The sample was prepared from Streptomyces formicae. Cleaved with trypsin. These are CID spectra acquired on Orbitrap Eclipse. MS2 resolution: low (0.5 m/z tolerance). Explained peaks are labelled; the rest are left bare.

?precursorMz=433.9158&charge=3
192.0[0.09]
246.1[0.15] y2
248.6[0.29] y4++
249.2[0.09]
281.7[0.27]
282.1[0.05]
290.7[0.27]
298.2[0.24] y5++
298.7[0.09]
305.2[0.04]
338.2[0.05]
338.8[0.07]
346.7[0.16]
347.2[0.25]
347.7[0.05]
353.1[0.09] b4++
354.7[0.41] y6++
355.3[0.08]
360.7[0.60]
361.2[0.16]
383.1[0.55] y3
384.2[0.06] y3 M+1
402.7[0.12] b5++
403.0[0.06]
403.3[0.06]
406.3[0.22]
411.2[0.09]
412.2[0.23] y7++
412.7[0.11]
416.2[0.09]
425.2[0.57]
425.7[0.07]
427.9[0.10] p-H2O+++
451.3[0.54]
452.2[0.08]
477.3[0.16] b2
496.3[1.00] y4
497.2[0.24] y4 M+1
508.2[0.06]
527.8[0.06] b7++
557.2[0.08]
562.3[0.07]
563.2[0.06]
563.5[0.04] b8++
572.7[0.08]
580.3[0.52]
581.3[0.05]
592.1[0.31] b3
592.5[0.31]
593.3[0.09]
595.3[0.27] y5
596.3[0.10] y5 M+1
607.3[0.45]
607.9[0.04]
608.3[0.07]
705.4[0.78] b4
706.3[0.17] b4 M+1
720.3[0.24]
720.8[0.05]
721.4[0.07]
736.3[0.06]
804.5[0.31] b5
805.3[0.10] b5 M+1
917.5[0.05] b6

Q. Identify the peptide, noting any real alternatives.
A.
#1 [+304.2071]-GDDLVLHAR [99%]

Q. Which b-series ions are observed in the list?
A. b2, b3, b4, b5, b6, b7 and b8.

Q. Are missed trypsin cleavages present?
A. No missed cleavages.

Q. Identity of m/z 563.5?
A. Peak at m/z 563.5, assigned b8++: the first 8 residues (GDDLVLHA), charge 2+.